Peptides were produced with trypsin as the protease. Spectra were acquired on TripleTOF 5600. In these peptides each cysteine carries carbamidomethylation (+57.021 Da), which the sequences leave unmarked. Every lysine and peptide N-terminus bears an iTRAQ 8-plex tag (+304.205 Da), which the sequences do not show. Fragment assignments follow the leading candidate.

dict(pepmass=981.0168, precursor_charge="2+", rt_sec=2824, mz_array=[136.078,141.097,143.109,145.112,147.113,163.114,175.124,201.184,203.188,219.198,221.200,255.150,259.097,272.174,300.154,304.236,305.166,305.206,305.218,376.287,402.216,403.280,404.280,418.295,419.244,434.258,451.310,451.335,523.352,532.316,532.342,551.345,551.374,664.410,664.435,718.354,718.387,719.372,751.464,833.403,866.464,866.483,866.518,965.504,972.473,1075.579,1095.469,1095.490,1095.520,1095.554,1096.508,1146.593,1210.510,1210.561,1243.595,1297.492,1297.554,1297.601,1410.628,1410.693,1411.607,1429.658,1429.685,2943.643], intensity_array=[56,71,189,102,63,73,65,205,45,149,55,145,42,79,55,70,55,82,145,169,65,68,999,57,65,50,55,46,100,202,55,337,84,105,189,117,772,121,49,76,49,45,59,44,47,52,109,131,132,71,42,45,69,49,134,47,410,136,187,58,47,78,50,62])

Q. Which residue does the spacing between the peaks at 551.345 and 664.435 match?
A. Difference 113.090, in line with leucine or isoleucine (L/I) (residue mass 113.084).

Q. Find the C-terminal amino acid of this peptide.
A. Residue: arginine (R).

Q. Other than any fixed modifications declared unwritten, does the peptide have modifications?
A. Modifications to report: none.

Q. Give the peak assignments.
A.
272.174  y2
419.244  y3
532.316  y4
718.387  y6
833.403  y7
1095.520  y9
1210.561  y10
1297.554  y11
1410.628  y12
404.280  b1
551.345  b2
664.435  b3
751.464  b4
866.483  b5
1243.595  b8
1429.685  b10
255.150  y2-17
402.216  y3-17
376.287  a1
523.352  a2
972.473  p-17^2
300.154  GEL internal

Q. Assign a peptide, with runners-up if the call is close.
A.
1. VFISDDFDGELFPR (99%)

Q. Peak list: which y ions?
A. y2, y3, y4, y6, y7, y9, y10, y11 and y12.

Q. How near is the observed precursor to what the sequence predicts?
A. +15.6 ppm, based on a calculated m/z of 981.0015.

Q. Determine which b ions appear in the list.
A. b1, b2, b3, b4, b5, b8 and b10.